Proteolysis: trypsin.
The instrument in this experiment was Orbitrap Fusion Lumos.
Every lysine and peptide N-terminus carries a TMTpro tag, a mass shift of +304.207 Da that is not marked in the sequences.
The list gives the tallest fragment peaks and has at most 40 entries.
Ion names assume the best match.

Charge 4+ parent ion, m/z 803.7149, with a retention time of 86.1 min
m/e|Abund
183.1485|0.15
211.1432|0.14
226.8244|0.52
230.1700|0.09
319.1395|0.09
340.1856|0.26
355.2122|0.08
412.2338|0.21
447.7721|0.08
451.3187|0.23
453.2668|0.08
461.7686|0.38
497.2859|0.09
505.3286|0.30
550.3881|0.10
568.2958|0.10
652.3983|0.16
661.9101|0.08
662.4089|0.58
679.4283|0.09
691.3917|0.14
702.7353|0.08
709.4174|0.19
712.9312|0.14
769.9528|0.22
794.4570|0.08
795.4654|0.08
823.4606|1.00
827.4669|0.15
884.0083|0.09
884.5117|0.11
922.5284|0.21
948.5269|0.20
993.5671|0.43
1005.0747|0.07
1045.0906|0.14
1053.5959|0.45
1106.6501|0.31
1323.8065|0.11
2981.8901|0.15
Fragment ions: 451.3187 -> y1+, 550.3881 -> y2+, 679.4283 -> y3+, 794.4570 -> y4+, 1323.8065 -> y6+, 662.4089 -> y6++, 712.9312 -> y7++, 769.9528 -> y8++, 827.4669 -> y9++, 884.0083 -> y10++, 948.5269 -> y11++, 1005.0747 -> y12++, 1053.5959 -> y13++, 702.7353 -> y13+++, 505.3286 -> b2+, 652.3983 -> b3+, 709.4174 -> b4+, 823.4606 -> b5+, 922.5284 -> b6+, 993.5671 -> b7+, 1106.6501 -> b8+, 1045.0906 -> y13-NH3++, 795.4654 -> a5+, 183.1485 -> internal LP-CO, 211.1432 -> internal LP, 319.1395 -> internal FGN, 340.1856 -> internal PLE, 453.2668 -> internal LPLE, 568.2958 -> internal PLELD, 884.5117 -> y10++ iso1
Candidate sequences: {"TVFGNVALPLELDNTPKDEVK": 0.99}
Modified residues: only the fixed ones
Error: -0.5 ppm
Intensity explained: 78%
Bond coverage: 18 of 20
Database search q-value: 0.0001
Precursor neutral mass: 3210.830 Da
Residues the ladder does not order: T1-V2, P16-K17